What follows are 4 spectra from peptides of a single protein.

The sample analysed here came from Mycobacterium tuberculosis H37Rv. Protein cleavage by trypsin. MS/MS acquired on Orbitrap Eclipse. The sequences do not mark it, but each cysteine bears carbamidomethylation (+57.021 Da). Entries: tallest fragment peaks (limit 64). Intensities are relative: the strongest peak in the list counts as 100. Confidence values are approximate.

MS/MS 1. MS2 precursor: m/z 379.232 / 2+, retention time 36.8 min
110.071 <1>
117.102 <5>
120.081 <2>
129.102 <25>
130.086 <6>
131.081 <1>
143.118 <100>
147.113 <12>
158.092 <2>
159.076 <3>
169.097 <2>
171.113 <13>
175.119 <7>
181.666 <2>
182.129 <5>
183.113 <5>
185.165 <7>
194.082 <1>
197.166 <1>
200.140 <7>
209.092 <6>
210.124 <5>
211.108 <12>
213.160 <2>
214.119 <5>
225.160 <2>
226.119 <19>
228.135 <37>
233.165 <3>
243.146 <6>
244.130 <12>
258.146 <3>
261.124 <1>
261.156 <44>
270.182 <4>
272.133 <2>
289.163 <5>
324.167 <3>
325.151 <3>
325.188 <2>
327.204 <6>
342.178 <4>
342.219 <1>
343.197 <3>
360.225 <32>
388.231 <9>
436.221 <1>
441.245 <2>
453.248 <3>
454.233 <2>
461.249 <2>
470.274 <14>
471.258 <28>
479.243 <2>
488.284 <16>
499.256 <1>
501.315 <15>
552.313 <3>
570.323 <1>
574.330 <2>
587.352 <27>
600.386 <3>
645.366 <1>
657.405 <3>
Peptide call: GLVQVNK (confident, 99%)
Fragment matches:
147.113  y1
261.156  y2
360.225  y3
488.284  y4
587.352  y5
171.113  b2
270.182  b3
129.102  y1-H2O
130.086  y1-NH3
243.146  y2-H2O
244.130  y2-NH3
343.197  y3-NH3
470.274  y4-H2O
471.258  y4-NH3
570.323  y5-NH3
143.118  a2
185.165  internal LV-CO
200.140  internal VQ-CO
213.160  internal LV
214.119  internal VN
228.135  internal VQ
327.204  internal VQV
342.178  internal QVN
441.245  internal VQVN

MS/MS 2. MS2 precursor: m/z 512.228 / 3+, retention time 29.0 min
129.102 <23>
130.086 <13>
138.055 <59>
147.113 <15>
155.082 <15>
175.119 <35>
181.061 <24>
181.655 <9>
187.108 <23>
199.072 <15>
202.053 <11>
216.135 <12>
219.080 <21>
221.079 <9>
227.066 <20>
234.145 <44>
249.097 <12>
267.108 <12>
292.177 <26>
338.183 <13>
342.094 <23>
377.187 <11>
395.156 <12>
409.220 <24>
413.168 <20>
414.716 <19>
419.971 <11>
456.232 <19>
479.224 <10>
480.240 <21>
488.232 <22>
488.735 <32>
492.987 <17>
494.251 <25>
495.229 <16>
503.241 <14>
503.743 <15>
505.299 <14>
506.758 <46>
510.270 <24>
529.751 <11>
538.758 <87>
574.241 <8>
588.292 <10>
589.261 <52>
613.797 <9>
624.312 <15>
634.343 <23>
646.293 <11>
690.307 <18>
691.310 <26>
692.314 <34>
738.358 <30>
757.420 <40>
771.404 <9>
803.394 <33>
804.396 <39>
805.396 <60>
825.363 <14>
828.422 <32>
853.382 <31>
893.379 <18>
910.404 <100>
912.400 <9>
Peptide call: EDDVTM[+15.9949]GHEATVSK (confident, 99%)
Fragment matches:
147.113  y1
234.145  y2
505.299  y5
634.343  y6
771.404  y7
828.422  y8
414.716  y8++
488.232  y9++
538.758  y10++
588.292  y11++
129.102  y1-H2O
130.086  y1-NH3
216.135  y2-H2O
456.232  y9-CH4SO++
479.224  y9-H2O++
506.758  y10-CH4SO++
529.751  y10-H2O++
227.066  b2-H2O
342.094  b3-H2O
Looks chimeric with: LGDNNTAYR, 2+, precursor 512.25. Ions: y1 175.119, y2 338.183, y3 409.220, y4 510.270, y5 624.312, y6 738.358, y7 853.382, y8 910.404

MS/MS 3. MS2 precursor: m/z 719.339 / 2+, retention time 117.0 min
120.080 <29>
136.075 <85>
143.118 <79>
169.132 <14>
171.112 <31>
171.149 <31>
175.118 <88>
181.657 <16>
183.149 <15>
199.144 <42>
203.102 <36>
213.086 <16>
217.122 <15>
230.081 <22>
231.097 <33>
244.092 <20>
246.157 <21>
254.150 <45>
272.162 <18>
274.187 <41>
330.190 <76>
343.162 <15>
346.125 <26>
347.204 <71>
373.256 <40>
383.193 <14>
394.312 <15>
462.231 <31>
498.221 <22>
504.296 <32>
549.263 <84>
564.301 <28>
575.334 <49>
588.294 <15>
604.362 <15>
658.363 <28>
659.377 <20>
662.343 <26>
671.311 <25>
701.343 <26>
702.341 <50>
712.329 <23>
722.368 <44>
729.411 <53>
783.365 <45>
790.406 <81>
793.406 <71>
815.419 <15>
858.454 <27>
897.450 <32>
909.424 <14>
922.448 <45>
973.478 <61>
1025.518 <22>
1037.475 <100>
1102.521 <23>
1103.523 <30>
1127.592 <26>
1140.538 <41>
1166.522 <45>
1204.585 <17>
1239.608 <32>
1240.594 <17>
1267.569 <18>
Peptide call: GLTEDEAM[+15.9949]AMVVR (confident, 99%)
Fragment matches:
175.118  y1
274.187  y2
373.256  y3
504.296  y4
575.334  y5
722.368  y6
793.406  y7
922.448  y8
1037.475  y9
1166.522  y10
1267.569  y11
171.112  b2
272.162  b3
729.411  y7-CH4SO
858.454  y8-CH4SO
973.478  y9-CH4SO
1102.521  y10-CH4SO
254.150  b3-H2O
383.193  b4-H2O
498.221  b5-H2O
143.118  a2
346.125  internal TED
1103.523  y10-CH4SO M+1

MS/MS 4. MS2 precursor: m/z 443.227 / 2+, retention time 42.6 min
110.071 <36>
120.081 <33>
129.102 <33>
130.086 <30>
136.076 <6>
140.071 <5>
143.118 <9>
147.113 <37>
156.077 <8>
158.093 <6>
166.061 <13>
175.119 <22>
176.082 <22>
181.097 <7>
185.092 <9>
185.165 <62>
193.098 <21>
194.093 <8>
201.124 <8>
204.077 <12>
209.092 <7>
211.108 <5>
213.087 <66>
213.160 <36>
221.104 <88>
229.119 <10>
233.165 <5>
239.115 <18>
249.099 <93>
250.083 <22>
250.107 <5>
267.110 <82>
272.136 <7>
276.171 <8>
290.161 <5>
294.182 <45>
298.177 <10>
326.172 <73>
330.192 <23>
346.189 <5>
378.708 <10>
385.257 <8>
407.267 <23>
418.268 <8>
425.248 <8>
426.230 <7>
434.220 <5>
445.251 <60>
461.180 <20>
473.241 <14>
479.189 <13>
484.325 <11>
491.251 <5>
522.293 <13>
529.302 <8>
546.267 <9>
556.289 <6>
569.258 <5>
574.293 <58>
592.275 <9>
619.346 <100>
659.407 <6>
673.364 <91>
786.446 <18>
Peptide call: EHPDIFK (confident, 99%)
Fragment matches:
147.113  y1
294.182  y2
407.267  y3
522.293  y4
619.346  y5
378.708  y6++
267.110  b2
479.189  b4
592.275  b5
129.102  y1-H2O
130.086  y1-NH3
276.171  y2-H2O
249.099  b2-H2O
461.180  b4-H2O
239.115  a2
434.220  precursor-H2O++
326.172  internal PDI
473.241  internal PDIF
110.071  imm H
120.081  imm F

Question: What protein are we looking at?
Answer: Iron-sulfur cluster assembly SufBD family protein Rv1461 (Rv1461, P9WFP7).

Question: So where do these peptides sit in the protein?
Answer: EHPDIFK (174-180), GLVQVNK (739-745), EDDVTMGHEATVSK (777-790), GLTEDEAMAMVVR (803-815).

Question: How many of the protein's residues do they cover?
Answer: Out of 846 residues, 41; that is 5%.